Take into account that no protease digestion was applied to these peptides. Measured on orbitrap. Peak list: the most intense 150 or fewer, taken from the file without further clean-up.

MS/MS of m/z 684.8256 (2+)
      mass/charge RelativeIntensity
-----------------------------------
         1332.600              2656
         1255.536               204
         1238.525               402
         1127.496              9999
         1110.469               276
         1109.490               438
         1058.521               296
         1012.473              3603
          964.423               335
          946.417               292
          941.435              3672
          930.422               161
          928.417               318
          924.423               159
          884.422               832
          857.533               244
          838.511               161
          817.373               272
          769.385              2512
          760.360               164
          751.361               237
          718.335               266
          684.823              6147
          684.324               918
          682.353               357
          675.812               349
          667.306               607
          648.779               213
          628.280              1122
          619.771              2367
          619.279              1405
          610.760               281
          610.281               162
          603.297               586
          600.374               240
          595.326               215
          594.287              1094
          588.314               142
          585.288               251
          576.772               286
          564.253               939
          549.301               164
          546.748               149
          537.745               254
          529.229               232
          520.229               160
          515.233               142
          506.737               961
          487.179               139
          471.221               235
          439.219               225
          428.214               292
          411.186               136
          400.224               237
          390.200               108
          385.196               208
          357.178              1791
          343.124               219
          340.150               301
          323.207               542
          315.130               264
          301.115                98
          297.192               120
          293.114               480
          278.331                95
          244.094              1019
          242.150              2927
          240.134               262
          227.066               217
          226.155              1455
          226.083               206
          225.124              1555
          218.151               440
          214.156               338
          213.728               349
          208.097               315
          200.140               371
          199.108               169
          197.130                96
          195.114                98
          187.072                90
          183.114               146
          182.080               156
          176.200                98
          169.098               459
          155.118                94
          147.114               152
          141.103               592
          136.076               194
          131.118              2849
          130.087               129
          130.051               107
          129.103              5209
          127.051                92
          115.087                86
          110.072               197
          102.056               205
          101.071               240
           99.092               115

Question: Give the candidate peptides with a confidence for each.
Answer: {"LQDAGDSSRKEY": 0.99}

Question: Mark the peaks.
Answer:
101.071  imm Q
102.056  imm E
136.076  imm Y
182.080  y1
187.072  internal-DA
214.156  a2
225.124  b2-NH3
242.150  b2
244.094  internal-QD
293.114  y2-H2O
315.130  internal-QDA
340.150  b3-NH3
357.178  b3
385.196  y6(2+)
411.186  b4-NH3
428.214  b4
439.219  y3
471.221  y8(2+)
506.737  y9(2+)
564.253  y10(2+)
585.288  b11-H2O(2+)
594.287  b11(2+)
595.326  y4
619.279  y11-H2O(2+)
619.771  y11-NH3(2+)
628.280  y11(2+)
675.812  precursor-H2O(2+)
682.353  y5
684.823  precursor(2+)
769.385  y6
884.422  y7
930.422  b9
941.435  y8
1012.473  y9
1058.521  b10
1109.490  y10-H2O
1110.469  y10-NH3
1127.496  y10
1238.525  y11-NH3

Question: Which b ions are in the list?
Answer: b2, b3, b4, b9, b10 and b11.

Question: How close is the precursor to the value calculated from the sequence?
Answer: m/z (calc) = 684.8231; error = +3.6 ppm.